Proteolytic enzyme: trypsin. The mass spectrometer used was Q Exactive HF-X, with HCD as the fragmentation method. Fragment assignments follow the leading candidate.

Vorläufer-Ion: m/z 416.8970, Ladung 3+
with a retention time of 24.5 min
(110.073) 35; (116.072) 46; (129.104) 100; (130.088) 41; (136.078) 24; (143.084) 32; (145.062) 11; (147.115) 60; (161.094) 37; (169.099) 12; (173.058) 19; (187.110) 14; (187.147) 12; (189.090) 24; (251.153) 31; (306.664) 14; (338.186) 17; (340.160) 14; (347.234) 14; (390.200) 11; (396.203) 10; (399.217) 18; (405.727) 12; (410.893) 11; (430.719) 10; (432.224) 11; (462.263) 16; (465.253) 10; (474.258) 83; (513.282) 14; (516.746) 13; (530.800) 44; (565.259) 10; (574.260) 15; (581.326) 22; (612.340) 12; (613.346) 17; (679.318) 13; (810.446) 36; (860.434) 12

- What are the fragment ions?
  imm. H at 110.07 | y1-18 at 129.10 | y1-17 at 130.09 | imm. Y at 136.08 | y1 at 147.12 | a2 at 161.09 | b2 at 189.09 | internal LH at 251.15 | y3 at 347.23 | y7(2+) at 405.73 | parent-18(3+) at 410.89 | y4 at 462.26 | y8-18(2+) at 465.25 | y8(2+) at 474.26 | y9(2+) at 530.80 | y10(2+) at 581.33 | y7 at 810.45

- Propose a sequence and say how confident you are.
  STLHGYKDTVK
Reliability: confident, 99%